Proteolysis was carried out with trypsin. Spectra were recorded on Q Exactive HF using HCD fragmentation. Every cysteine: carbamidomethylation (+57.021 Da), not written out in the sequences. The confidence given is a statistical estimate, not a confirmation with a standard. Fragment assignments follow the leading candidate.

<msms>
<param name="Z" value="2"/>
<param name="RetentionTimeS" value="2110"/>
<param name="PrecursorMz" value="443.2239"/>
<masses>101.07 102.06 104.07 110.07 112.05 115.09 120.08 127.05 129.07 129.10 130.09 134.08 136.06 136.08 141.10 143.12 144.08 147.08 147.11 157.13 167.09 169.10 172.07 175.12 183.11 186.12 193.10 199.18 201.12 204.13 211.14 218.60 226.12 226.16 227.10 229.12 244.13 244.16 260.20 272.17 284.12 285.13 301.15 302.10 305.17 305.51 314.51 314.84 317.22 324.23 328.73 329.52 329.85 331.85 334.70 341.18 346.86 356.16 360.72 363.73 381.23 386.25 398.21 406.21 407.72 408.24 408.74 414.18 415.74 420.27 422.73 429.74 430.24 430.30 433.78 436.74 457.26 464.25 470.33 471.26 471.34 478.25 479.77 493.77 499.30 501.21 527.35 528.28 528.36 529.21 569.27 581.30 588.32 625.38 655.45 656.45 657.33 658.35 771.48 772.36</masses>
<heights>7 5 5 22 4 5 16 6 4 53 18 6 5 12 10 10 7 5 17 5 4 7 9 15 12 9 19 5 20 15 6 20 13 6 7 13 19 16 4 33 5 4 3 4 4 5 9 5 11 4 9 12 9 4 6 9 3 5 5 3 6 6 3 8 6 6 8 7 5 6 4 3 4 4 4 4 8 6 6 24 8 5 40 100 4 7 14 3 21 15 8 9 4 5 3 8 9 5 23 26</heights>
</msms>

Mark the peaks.
ion	m/z
y(1)+ +K	147.11
y(2)+ +P	244.16
y(3)+ +H	381.23
y(4)+ +F	528.28
y(5)+ +E	657.33
y(6)+ +D	772.36
b(2)+ +ID	229.12
y(1)-H2O+	129.10
y(1)-NH3+	130.09
y(2)-H2O+	226.16
a(2)+	201.12
imm E	102.06
imm H	110.07
imm F	120.08

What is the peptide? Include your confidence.
IDEFHPK
Match probability: 0.90

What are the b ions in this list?
b2.